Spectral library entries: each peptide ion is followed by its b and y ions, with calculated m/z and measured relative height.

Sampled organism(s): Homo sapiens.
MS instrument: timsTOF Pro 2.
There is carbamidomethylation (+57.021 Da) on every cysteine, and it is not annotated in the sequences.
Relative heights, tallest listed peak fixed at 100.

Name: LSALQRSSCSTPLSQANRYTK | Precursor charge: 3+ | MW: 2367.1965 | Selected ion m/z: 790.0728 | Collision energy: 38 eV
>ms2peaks
248.160, 80 [y(2)+];
376.706, 14 [y(6)++];
422.238, 80 [b(8)++];
440.735, 69 [y(7)++];
502.253, 71 [b(9)++];
567.325, 46 [y(4)+];
589.320, 55 [y(10)++];
596.293, 37 [b(11)++];
681.368, 12 [y(5)+];
683.360, 24 [y(12)++];
752.405, 72 [y(6)+];
880.464, 25 [y(7)+];
967.496, 64 [y(8)+];
992.487, 60 [y(17)++];
1061.029, 85 [b(19)++];
1080.580, 36 [y(9)+];
1084.547, 100 [y(19)++];
1111.553, 45 [b(20)++];
1177.632, 39 [y(10)+];
1191.579, 40 [b(11)+];
1488.748, 12 [b(14)+]

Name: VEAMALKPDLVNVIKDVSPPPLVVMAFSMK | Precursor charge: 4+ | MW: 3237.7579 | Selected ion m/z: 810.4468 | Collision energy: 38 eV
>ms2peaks
300.155, 41 [b(3)+];
365.185, 54 [y(3)+];
431.196, 34 [b(4)+];
502.233, 62 [b(5)+];
512.254, 17 [y(4)+];
583.291, 57 [y(5)+];
610.333, 62 [y(11)++];
615.317, 43 [b(6)+];
641.347, 68 [b(12)++];
658.859, 14 [y(12)++];
690.881, 44 [b(13)++];
702.375, 62 [y(13)++];
714.331, 83 [y(6)+];
743.412, 29 [b(7)+];
813.400, 76 [y(7)+];
840.465, 62 [b(8)+];
912.468, 100 [y(8)+];
918.519, 52 [b(17)++];
962.035, 49 [b(18)++];
1025.552, 57 [y(9)+];
1068.576, 64 [b(10)+];
1122.605, 42 [y(10)+];
1164.156, 67 [b(22)++];
1167.644, 64 [b(11)+];
1219.658, 42 [y(11)+];
1316.711, 44 [y(12)+];
1403.743, 53 [y(13)+];
1404.792, 47 [y(26)++];
1493.840, 58 [b(14)+]

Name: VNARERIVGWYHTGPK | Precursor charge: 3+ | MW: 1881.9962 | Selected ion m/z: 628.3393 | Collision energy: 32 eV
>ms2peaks
244.166, 49 [y(2)+];
301.187, 50 [y(3)+];
363.704, 49 [b(6)++];
402.235, 65 [y(4)+];
441.257, 45 [b(4)+];
444.722, 11 [y(7)++];
473.233, 37 [y(8)++];
498.291, 62 [b(9)++];
539.294, 21 [y(5)+];
570.299, 55 [b(5)+];
657.359, 50 [y(11)++];
672.862, 41 [b(11)++];
702.357, 54 [y(6)+];
741.392, 39 [b(12)++];
791.916, 85 [b(13)++];
820.426, 100 [b(14)++];
868.953, 77 [b(15)++];
1181.654, 19 [b(10)+]

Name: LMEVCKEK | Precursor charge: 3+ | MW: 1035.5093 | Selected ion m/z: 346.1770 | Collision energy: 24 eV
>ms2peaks
276.155, 100 [y(2)+];
396.700, 79 [y(6)++];
404.250, 58 [y(3)+];
462.220, 72 [y(7)++];
564.281, 61 [y(4)+];
663.349, 14 [y(5)+];
792.392, 53 [y(6)+]